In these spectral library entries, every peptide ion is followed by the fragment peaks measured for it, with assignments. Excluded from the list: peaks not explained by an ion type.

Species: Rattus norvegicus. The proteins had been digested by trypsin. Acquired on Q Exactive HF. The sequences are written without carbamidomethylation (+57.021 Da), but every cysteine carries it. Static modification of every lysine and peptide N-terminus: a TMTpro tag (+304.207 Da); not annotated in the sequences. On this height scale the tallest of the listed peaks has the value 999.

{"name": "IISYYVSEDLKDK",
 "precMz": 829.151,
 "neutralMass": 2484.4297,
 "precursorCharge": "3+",
 "peak_list": [[136.076, 588, "imm Y"], [305.215, 505, "tag ion"], [390.304, 341, "a1+"], [418.299, 999, "b1+"], [451.320, 890, "y1+"], [531.383, 544, "b2+"], [566.348, 325, "y2+"], [618.415, 393, "b3+"], [763.470, 190, "b4-H2O+"], [781.479, 459, "b4+"], [944.543, 582, "b5+"], [998.652, 252, "y3+"], [1043.612, 393, "b6+"], [1111.735, 646, "y4+"], [1226.762, 232, "y5+"], [1374.714, 372, "b9+"], [1442.839, 591, "y7+"], [1541.906, 309, "y8+"], [1704.970, 279, "y9+"], [1955.065, 368, "y11+"], [2035.127, 422, "b12+"], [2068.150, 449, "y12+"]]}
Confidence in the match: almost certain, 99%